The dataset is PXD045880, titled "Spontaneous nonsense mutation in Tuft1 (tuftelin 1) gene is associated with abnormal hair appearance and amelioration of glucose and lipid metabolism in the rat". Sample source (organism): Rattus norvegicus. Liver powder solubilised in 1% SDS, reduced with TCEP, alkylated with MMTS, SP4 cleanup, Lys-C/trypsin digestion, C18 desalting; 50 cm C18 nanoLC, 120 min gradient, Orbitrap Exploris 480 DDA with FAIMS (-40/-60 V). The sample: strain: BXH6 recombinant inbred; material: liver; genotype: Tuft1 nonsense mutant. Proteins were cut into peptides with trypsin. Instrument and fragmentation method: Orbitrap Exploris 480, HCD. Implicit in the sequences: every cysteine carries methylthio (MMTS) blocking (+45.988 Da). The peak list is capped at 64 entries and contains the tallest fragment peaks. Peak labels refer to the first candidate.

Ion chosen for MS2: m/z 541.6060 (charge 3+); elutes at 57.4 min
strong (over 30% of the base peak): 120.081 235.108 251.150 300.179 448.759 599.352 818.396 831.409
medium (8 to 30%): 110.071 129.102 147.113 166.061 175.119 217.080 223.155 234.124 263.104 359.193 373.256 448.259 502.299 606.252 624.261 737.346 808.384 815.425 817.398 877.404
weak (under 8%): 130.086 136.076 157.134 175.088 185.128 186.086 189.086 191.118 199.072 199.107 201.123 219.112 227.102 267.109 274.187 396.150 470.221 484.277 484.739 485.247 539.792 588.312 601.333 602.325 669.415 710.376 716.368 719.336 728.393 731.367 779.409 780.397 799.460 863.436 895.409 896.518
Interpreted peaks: 175.119 [y1 +R]; 274.187 [y2 +V]; 373.256 [y3 +V]; 502.299 [y4 +E]; 599.352 [y5 +P]; 300.179 [y5^2]; 728.393 [y6 +E]; 815.425 [y7 +S]; 267.109 [b2 +EH]; 396.150 [b3 +E]; 624.261 [b5 +LD]; 737.346 [b6 +L]; 808.384 [b7 +A]; 895.409 [b8 +S]; 710.376 [y6-18]; 606.252 [b5-18]; 719.336 [b6-18]; 877.404 [b8-18]; 110.071 [immonium H]
Putative IDs: {"EHELDLASEPEVVR": "confident"}
Mods: none
Monoisotopic mass: 1621.7948 Da
Share of listed intensity explained: 38%
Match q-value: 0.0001